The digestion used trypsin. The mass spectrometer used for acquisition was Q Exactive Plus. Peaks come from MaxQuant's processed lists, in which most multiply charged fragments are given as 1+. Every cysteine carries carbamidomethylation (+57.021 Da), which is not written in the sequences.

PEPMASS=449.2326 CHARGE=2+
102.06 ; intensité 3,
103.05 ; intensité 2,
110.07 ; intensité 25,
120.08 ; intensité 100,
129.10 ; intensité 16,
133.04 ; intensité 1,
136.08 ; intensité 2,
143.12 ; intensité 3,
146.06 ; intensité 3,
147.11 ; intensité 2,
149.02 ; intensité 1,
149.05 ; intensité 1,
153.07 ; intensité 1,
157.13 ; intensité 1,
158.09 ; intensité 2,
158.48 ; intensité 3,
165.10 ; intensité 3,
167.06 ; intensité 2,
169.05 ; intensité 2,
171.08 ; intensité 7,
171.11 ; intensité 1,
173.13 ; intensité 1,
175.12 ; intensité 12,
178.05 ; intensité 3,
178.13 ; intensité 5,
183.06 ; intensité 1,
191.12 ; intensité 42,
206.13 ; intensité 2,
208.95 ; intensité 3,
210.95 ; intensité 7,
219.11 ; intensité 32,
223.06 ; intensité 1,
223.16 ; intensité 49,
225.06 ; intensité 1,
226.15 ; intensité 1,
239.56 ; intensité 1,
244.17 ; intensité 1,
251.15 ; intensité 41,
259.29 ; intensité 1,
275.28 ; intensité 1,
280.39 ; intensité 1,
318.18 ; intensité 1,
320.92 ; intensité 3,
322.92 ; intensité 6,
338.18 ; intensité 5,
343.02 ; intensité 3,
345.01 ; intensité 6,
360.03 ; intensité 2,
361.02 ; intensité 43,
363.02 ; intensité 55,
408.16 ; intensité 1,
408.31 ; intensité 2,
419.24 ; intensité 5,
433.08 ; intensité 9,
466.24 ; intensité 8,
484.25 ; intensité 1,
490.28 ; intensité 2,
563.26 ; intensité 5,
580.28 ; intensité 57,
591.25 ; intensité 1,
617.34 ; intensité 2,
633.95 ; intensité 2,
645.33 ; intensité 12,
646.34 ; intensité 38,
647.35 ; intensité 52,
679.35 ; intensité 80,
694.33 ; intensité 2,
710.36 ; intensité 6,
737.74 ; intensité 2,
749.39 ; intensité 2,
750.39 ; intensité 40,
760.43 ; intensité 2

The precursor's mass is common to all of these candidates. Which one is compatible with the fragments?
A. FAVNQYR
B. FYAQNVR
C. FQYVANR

Answer: A, FAVNQYR. Looking at matched b and y ions, we get 8 for A, 2 for B and 2 for C.

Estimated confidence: 0.99
Peak assignments: 175.12: y1 +R, 338.18: y2 +Y, 466.24: y3 +Q, 580.28: y4 +N, 679.35: y5 +V, 750.39: y6 +A, 219.11: b2 +FA, 318.18: b3 +V, 158.09: y1-NH3, 563.26: y4-NH3, 191.12: a2, 143.12: int AV-CO, 171.11: int AV, 120.08: immonium F, 136.08: immonium Y